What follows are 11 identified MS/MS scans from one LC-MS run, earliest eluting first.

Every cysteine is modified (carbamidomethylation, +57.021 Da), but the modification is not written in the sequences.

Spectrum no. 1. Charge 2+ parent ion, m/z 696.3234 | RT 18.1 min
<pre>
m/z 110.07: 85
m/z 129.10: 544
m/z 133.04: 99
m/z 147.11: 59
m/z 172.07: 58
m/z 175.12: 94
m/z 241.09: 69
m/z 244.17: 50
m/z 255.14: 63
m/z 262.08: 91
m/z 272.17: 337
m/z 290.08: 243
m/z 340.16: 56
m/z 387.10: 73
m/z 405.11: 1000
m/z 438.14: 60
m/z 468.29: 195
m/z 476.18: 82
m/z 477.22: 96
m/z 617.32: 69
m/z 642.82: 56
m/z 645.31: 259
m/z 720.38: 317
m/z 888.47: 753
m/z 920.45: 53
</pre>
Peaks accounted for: y1 +K 147.11 | y2 +P 244.17 | y6 720.38 | y8 +PA 888.47 | b2 +CE 290.08 | b3 +D 405.11 | y1-H2O 129.10 | b3-H2O 387.10 | a1 133.04 | a2 262.08 | int(PNQ) 340.16 | int(PNQH) 477.22 | int(PAPNQH) 645.31 | H immonium 110.07
Possible identities: {"CEDVPAPNQHPK": 0.99}
Mods: only the fixed ones | Molecular formula: C58H90N18O20S | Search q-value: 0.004

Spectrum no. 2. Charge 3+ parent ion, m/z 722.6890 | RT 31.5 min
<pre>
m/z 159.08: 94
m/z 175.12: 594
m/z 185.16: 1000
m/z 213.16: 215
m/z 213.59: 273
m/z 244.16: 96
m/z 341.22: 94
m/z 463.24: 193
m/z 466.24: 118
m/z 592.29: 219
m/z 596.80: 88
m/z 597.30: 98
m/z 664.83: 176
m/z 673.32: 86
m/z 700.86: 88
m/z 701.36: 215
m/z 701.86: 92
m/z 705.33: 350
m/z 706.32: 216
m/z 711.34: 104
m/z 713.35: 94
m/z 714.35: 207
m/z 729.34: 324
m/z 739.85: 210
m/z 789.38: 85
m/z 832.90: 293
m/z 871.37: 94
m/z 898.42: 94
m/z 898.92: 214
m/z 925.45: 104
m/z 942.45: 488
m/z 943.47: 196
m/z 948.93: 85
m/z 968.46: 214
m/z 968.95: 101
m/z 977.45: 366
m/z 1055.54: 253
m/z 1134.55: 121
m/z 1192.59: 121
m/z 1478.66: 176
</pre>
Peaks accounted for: y1 +R 175.12 | y3 +CK 463.24 | y4 +E 592.29 | y5 +H 729.34 | y7 +NV 942.45 | y8 +I 1055.54 | y9 +H 1192.59 | y9²⁺ 596.80 | y11²⁺ +ND 711.34 | y12²⁺ +G 739.85 | y13²⁺ +V 789.38 | y14²⁺ +S 832.90 | y15²⁺ +M 898.42 | y16²⁺ +T 948.93 | y17²⁺ +G 977.45 | b2 +VI 213.16 | y17-H2O²⁺ 968.46 | y17-NH3²⁺ 968.95 | a2 185.16 | int(GT) 159.08 | y9²⁺ M+1 597.30
Possible identities: {"VIGTMSVGNDHINVHECKR": 0.99}
Mods: only the fixed ones | Molecular formula: C89H148N30O29S2 | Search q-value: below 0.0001

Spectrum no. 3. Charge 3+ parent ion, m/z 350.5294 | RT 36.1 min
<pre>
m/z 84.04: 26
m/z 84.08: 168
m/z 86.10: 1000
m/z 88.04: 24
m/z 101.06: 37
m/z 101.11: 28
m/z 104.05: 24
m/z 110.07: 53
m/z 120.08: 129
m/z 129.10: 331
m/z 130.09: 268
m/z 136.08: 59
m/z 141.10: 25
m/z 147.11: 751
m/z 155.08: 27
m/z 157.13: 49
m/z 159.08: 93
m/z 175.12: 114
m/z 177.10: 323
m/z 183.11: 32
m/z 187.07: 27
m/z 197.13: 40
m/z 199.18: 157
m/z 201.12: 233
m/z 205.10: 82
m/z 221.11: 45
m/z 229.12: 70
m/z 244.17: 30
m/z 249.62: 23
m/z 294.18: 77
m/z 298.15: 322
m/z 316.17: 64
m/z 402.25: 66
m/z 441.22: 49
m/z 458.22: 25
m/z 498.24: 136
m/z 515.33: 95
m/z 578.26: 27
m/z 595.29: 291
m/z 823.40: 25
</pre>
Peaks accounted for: y1 +R 175.12 | y3 +HE 441.22 | y3²⁺ 221.11 | y4 +G 498.24 | y4²⁺ 249.62 | y5 +P 595.29 | y5²⁺ 298.15 | y7 +DL 823.40 | y5-NH3 578.26 | a2 199.18 | int(PG) 155.08 | int(ID-CO) 201.12 | int(ID) 229.12 | E-H2O immonium 84.04 | L/I immonium 86.10 | D immonium 88.04 | H immonium 110.07
Possible identities: {"LIDLPGHER": 0.99}
Mods: none | Molecular formula: C46H76N14O14 | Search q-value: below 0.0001

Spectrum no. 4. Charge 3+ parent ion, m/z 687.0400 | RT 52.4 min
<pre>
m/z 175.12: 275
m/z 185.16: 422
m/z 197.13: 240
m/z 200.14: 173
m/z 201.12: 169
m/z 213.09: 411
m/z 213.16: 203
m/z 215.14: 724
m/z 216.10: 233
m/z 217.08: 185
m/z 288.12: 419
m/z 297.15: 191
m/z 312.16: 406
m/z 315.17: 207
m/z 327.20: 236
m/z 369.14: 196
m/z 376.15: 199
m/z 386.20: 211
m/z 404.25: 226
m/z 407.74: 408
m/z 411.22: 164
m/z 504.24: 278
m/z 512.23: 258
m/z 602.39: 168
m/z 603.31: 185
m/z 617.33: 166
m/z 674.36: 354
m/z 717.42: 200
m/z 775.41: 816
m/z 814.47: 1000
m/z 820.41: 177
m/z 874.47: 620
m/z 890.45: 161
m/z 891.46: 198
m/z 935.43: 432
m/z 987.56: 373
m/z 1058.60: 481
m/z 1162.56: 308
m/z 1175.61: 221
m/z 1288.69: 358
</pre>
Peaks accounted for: y3 +KEK 404.25 | y5 +VV 602.39 | y6 +D 717.42 | y7 +P 814.47 | y7²⁺ 407.74 | y11 1288.69 | y9-H2O 1058.60 | b3-H2O 312.16 | b5-H2O 512.23 | a2 215.14 | int(SEA) 288.12 | int(PDY) 376.15 | int(VPDV) 411.22 | int(KPDY) 504.24
Possible identities: {"ELSEAIKPDYVPDVVKEK": 0.90}
Mods: none | Molecular formula: C93H151N21O31 | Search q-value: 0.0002
Looks chimeric with: NTVALVTGGASGLGR, 2+, precursor 686.88. Ions: y1 175.12 | b2 216.10 | b3 315.17 | y7 617.33 | y8 674.36 | y9 775.41 | y10 874.47 | y11 987.56

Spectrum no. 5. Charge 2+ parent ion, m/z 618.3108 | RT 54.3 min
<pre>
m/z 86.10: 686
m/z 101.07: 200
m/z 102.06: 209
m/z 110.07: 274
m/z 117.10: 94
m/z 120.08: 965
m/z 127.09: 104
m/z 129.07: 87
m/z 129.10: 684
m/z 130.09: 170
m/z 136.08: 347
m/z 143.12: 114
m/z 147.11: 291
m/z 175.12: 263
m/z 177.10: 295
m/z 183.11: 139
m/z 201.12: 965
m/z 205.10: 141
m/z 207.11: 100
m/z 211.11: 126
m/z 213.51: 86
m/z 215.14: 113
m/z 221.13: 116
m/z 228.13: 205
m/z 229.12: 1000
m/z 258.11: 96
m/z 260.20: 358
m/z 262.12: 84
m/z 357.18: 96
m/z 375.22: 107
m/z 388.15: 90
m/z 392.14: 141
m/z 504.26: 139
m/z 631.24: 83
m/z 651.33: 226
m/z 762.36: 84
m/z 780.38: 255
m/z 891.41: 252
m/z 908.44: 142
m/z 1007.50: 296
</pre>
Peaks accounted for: y1 +K 147.11 | y2 +I 260.20 | y3 +D 375.22 | y4 +E 504.26 | y5 +F 651.33 | y6 +E 780.38 | y7 +Q 908.44 | y8 +V 1007.50 | b2 +VE 229.12 | y1-H2O 129.10 | y1-NH3 130.09 | y6-H2O 762.36 | y7-NH3 891.41 | b2-H2O 211.11 | a2 201.12 | int(VQ) 228.13 | int(QE) 258.11 | int(EVQ) 357.18 | int(FED) 392.14 | L/I immonium 86.10 | Q immonium 101.07 | E immonium 102.06 | F immonium 120.08
Possible identities: {"VEVQEFEDIK": 0.99}
Mods: none | Molecular formula: C55H86N12O20 | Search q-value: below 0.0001

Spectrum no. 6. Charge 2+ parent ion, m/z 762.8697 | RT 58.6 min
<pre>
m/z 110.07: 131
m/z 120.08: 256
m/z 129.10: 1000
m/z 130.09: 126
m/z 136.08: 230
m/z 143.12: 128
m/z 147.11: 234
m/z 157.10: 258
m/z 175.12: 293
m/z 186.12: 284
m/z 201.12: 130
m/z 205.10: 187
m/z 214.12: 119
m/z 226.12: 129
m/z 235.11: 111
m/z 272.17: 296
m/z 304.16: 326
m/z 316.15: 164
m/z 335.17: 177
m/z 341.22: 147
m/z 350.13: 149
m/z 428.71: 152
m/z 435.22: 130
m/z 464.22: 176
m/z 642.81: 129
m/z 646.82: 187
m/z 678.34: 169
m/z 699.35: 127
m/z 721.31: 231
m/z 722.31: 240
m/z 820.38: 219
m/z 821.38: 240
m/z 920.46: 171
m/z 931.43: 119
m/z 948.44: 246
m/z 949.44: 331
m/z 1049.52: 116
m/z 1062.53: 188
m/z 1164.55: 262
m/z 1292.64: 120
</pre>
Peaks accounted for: y1 +K 147.11 | y3 +GM 335.17 | y4 +E 464.22 | y9 1049.52 | y10 +D 1164.55 | y11 +K 1292.64 | y11²⁺ 646.82 | b8 948.44 | y1-H2O 129.10 | y1-NH3 130.09 | a2 205.10
Possible identities: {"TMKDELETIEGMK": 0.99}
Mods: none | Molecular formula: C63H109N15O24S2 | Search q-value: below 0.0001

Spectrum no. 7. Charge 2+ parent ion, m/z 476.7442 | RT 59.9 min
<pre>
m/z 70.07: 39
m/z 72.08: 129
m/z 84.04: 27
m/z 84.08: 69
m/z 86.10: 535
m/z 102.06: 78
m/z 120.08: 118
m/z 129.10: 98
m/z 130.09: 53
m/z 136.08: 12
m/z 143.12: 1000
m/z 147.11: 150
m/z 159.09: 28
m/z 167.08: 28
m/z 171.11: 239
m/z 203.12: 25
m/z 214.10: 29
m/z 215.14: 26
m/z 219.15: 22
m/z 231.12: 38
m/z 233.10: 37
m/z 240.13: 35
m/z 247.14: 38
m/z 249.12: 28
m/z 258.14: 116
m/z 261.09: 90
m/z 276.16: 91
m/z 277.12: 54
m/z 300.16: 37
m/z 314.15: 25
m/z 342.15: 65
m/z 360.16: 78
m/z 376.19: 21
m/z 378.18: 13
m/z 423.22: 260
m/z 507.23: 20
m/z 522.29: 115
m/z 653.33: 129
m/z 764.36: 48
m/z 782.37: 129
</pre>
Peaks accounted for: y1 +K 147.11 | y2 +E 276.16 | y3 +F 423.22 | y4 +V 522.29 | y5 +M 653.33 | y6 +E 782.37 | b2 +GL 171.11 | b3 +E 300.16 | y1-H2O 129.10 | y1-NH3 130.09 | y2-H2O 258.14 | y6-H2O 764.36 | a2 143.12 | int(MV-CO) 203.12 | int(VF-CO) 219.15 | int(MV) 231.12 | int(EM-CO) 233.10 | int(VF) 247.14 | int(FE-CO) 249.12 | int(EM) 261.09 | int(FE) 277.12 | int(EMV-H2O) 342.15 | int(EMV) 360.16 | int(VFE) 376.19 | int(MVF) 378.18 | int(EMVF) 507.23 | V immonium 72.08 | E-H2O immonium 84.04 | K-NH3 immonium 84.08 | L/I immonium 86.10 | E immonium 102.06 | F immonium 120.08
Possible identities: {"GLEMVFEK": 0.99}
Mods: none | Molecular formula: C43H69N9O13S | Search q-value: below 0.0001

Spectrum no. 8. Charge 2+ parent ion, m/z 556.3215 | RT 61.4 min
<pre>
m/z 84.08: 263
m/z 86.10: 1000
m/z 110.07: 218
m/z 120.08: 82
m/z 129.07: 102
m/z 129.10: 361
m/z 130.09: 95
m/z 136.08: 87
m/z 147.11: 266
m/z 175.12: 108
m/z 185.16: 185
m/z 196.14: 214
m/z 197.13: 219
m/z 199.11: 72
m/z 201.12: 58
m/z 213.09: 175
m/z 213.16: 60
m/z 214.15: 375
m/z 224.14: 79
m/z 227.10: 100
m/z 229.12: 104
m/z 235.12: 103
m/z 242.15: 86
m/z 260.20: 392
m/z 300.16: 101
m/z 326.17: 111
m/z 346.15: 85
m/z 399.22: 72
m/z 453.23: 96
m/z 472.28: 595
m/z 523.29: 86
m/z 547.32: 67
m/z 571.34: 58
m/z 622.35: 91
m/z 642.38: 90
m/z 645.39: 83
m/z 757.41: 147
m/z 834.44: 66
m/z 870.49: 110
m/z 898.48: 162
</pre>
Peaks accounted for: y1 +K 147.11 | y2 +I 260.20 | y4 +PD 472.28 | y5 +V 571.34 | y6 +A 642.38 | y7 +D 757.41 | y8 +L 870.49 | b2 +QI 242.15 | y1-H2O 129.10 | y1-NH3 130.09 | b2-H2O 224.14 | b4-NH3 453.23 | b5-H2O 523.29 | b6-H2O 622.35 | b8-H2O 834.44 | a2 214.15 | prec-H2O²⁺ 547.32 | int(VP) 197.13 | int(LD-CO) 201.12 | int(PD) 213.09 | int(LD) 229.12 | int(LDA) 300.16 | int(PDI) 326.17 | int(LDAV) 399.22 | K-NH3 immonium 84.08 | L/I immonium 86.10
Possible identities: {"QILDAVPDIK": 0.99}
Mods: none | Molecular formula: C50H86N12O16 | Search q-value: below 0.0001

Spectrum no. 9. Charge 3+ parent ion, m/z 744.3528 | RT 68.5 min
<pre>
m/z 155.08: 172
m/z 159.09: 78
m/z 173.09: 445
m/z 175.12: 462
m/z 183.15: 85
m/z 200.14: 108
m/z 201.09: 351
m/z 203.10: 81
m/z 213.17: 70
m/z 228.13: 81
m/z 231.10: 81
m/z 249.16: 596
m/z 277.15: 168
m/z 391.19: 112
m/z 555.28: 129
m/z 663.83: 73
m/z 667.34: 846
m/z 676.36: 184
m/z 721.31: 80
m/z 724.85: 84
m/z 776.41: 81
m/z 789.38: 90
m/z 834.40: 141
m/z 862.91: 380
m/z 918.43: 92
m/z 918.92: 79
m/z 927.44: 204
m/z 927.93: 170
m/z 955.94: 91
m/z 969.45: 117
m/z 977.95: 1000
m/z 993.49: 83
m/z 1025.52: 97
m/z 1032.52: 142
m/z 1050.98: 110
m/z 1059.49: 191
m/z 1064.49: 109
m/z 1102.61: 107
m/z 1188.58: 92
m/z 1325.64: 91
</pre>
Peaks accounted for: y1 +R 175.12 | y3 +TD 391.19 | y6 +SNE 721.31 | y7 +I 834.40 | y9 +TE 1064.49 | y11²⁺ +IR 667.34 | y12²⁺ +D 724.85 | y13²⁺ +E 789.38 | y14²⁺ +F 862.91 | y15²⁺ +E 927.44 | y16²⁺ +T 977.95 | y17²⁺ +Y 1059.49 | b2 +IY 277.15 | y15-H2O²⁺ 918.43 | y15-NH3²⁺ 918.92 | y16-NH3²⁺ 969.45 | y17-NH3²⁺ 1050.98 | a2 249.16 | int(TE-CO) 203.10 | int(TE) 231.10
Possible identities: {"IYTEFEDIRTEISNETDR": 0.99}
Mods: none | Molecular formula: C95H147N25O37 | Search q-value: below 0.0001

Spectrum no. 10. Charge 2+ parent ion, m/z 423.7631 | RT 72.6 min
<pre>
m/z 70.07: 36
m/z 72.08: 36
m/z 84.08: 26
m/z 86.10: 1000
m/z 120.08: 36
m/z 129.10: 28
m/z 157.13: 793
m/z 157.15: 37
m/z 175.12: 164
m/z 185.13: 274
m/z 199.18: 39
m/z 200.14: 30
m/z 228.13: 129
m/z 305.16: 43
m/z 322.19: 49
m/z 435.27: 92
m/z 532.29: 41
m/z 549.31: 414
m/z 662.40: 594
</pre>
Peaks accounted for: y1 +R 175.12 | y2 +F 322.19 | y3 +L 435.27 | y4 +N 549.31 | y5 +L 662.40 | b2 +AL 185.13 | y2-NH3 305.16 | y4-NH3 532.29 | a2 157.13 | int(LN-CO) 200.14 | int(LN) 228.13 | L/I immonium 86.10 | F immonium 120.08
Possible identities: {"ALLNLFR": 0.99}
Mods: none | Molecular formula: C40H67N11O9 | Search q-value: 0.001

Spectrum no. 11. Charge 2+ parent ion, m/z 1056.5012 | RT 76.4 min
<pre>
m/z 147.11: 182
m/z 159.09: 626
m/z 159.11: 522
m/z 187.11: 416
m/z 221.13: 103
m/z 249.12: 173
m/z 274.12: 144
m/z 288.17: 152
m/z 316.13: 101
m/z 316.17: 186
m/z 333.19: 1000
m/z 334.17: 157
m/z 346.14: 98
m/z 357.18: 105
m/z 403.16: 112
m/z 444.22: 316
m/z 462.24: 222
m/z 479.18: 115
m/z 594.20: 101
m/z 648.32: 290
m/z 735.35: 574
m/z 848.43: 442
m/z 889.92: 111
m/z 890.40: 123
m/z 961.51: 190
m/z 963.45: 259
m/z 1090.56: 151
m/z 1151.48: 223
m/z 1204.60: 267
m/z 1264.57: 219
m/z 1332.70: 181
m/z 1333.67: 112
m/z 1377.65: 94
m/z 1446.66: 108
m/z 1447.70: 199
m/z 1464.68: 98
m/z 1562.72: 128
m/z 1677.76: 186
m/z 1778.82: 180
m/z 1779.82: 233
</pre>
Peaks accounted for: y1 +K 147.11 | y2 +W 333.19 | y3 +E 462.24 | y4 +W 648.32 | y5 +S 735.35 | y6 +L 848.43 | y7 +I 961.51 | y8 +E 1090.56 | y9 +N 1204.60 | y10 +K 1332.70 | y11 +D 1447.70 | y12 +D 1562.72 | y13 +D 1677.76 | y14 +T 1778.82 | y14²⁺ 889.92 | y15²⁺ +F 963.45 | b2 +SV 187.11 | b3 +F 334.17 | b10 1151.48 | b11 +I 1264.57 | b12 +L 1377.65 | b13 +S 1464.68 | b15 +WE 1779.82 | b15²⁺ 890.40 | y3-H2O 444.22 | b3-H2O 316.17 | b13-H2O 1446.66 | a2 159.11 | int(FT-CO) 221.13 | int(FT) 249.12 | int(SW) 274.12 | int(WE) 316.13 | int(NEI) 357.18 | int(SWE) 403.16 | int(FTDD) 479.18 | W immonium 159.09
Possible identities: {"SVFTDDDKNEILSWEWK": 0.99}
Mods: none | Molecular formula: C96H138N22O32 | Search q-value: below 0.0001

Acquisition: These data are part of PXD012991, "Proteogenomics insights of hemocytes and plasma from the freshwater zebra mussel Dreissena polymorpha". Sample organism: Dreissena polymorpha. The peptides come from proteins digested with trypsin. MS/MS acquired on Q Exactive.